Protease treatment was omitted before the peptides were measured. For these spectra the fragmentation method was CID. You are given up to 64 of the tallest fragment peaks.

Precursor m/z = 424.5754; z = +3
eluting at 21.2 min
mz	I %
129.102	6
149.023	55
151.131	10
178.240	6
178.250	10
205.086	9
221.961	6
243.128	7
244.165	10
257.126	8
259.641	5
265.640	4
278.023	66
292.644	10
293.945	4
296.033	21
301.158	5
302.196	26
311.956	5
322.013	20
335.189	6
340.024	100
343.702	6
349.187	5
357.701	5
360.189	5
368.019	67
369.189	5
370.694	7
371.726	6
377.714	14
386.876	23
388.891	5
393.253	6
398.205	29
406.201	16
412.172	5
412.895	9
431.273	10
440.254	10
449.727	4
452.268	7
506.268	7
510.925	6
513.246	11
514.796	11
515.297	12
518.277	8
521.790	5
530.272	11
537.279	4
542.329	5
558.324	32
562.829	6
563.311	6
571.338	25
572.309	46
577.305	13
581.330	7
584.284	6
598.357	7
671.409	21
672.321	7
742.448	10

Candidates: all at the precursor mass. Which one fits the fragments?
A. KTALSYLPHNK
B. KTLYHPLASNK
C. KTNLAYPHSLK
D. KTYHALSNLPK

Select D (KTYHALSNLPK). The counts of b and y ions that match are 3 for A, 3 for B, 4 for C and 13 for D.

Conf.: very high
Interpreted peaks: 572.31 [y10(2+)], 558.32 [y5], 671.41 [y6], 513.25 [b4-NH3], 530.27 [b4], 440.25 [y8(2+)], 292.64 [b5-NH3(2+)], 244.17 [y2], 742.45 [y7], 257.13 [b4-NH3(2+)], 506.27 [b9-NH3(2+)], 129.10 [y1-H2O], 563.31 [b10(2+)], 371.73 [y7(2+)], 584.28 [b5-NH3], 301.16 [b5(2+)], 521.79 [y9(2+)], 357.70 [b6(2+)], 349.19 [b6-NH3(2+)], 449.73 [b8-NH3(2+)], 265.64 [b4(2+)]